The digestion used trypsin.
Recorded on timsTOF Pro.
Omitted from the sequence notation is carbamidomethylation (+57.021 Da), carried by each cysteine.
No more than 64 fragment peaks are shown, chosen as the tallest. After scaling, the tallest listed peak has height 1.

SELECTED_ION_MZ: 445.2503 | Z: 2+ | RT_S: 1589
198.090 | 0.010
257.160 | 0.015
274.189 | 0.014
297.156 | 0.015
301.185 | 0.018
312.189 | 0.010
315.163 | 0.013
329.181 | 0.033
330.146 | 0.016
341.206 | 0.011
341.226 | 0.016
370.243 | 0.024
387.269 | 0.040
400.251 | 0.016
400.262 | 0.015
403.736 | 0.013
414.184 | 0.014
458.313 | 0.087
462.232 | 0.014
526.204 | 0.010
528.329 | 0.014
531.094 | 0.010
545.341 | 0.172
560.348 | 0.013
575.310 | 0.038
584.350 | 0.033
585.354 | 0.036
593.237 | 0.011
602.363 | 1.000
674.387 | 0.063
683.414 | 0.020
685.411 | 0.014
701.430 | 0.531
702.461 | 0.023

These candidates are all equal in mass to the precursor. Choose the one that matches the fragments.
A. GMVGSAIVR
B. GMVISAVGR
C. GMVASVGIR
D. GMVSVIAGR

Answer: A, GMVGSAIVR.

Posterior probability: 99%
What each peak is: [(274.189, "y2"), (387.269, "y3"), (458.313, "y4"), (545.341, "y5"), (602.363, "y6"), (701.430, "y7"), (257.160, "y2-NH3"), (370.243, "y3-NH3"), (584.350, "y6-H2O"), (683.414, "y7-H2O"), (414.184, "b5-H2O"), (329.181, "int GSAI")]